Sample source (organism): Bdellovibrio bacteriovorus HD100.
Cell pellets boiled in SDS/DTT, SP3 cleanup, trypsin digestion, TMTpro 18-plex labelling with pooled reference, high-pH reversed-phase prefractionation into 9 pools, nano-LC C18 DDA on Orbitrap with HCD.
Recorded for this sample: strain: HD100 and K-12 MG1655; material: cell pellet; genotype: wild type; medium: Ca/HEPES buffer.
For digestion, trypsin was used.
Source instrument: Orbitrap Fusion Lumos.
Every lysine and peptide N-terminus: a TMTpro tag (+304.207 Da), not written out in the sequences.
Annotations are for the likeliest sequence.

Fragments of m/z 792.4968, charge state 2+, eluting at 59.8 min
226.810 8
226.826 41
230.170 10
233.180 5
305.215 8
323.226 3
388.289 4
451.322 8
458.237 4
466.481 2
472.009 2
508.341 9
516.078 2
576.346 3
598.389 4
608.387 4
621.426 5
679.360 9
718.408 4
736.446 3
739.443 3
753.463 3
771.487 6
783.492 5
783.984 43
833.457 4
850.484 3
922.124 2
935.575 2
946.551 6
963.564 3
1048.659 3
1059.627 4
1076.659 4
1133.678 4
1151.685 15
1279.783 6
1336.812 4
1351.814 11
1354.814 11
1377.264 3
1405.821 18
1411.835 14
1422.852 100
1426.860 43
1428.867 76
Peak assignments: [(451.322, "y1"), (508.341, "y2"), (621.426, "y3"), (608.387, "b2"), (736.446, "b3"), (850.484, "b4"), (963.564, "b5"), (1076.659, "b6"), (1133.678, "b7"), (833.457, "b4-17"), (946.551, "b5-17"), (1059.627, "b6-17"), (935.575, "a5"), (1048.659, "a6"), (783.492, "precursor-18^2"), (783.984, "precursor-17^2"), (305.215, "intact tag")]
Putative peptide: FRQNLLGK 0.99
Molecular formula: C60[13C]14H124N16[15N]4O17
Theoretical neutral mass: 1582.9804 Da
Matched intensity: 22%
From protein: DNA-directed RNA polymerase subunit beta' (rpoC, Q6MJ10)
Position in protein: 338-345
Measured neutral mass: 1582.979 Da
Order not shown by the fragments: F1-R2